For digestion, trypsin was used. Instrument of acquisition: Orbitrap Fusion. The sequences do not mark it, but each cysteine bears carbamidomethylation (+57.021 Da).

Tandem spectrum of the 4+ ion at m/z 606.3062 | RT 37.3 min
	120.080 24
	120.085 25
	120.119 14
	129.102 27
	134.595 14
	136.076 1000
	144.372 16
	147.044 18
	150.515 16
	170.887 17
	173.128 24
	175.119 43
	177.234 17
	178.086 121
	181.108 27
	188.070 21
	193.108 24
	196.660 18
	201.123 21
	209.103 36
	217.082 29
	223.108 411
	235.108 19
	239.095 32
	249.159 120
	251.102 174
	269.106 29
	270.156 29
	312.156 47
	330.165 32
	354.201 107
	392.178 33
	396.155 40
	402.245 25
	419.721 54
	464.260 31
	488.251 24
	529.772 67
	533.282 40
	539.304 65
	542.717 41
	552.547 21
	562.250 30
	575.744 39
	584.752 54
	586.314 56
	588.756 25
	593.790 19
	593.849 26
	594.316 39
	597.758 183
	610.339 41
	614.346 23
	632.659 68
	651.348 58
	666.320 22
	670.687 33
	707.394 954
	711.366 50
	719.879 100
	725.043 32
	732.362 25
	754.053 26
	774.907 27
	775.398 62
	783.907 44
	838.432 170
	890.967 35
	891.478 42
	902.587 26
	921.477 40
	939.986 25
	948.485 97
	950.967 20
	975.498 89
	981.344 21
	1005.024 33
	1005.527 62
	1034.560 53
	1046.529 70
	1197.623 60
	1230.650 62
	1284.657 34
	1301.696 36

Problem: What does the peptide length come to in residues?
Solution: Number of residues: 21.

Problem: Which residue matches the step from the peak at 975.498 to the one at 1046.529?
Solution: The spacing of 71.031 matches alanine (A), whose residue mass is 71.037.

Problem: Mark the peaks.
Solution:
y1 +R 175.12
y3 +NI 402.25
y4 +H 539.30
y4++ 270.16
y5 +A 610.34
y6 +P 707.39
y6++ 354.20
y7 +M 838.43
y7++ 419.72
y8 +H 975.50
y8++ 488.25
y9 +A 1046.53
y11 +AL 1230.65
y12 +A 1301.70
y12++ 651.35
y13++ +H 719.88
y14++ +Q 783.91
y16++ +TL 890.97
y16+++ 594.32
y17++ +D 948.49
y17+++ 632.66
y18++ +L 1005.02
b2 +YS 251.10
y12-NH3 1284.66
y13-NH3++ 711.37
y14-NH3++ 775.40
b3-H2O 396.16
a2 223.11
HA-CO internal 181.11
HA internal 209.10
DT internal 217.08
HM internal 269.11
LDT-H2O internal 312.16
LDT internal 330.17
YLD internal 392.18
PAHNI internal 533.28
imm. Y 136.08
y18++ isotope 1005.53

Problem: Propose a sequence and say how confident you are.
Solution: YSYLDTLQHAALAHMPAHNIR (confidence 0.99)

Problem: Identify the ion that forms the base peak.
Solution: The signal at m/z 136.076 corresponds to imm. Y, namely the immonium ion of tyrosine.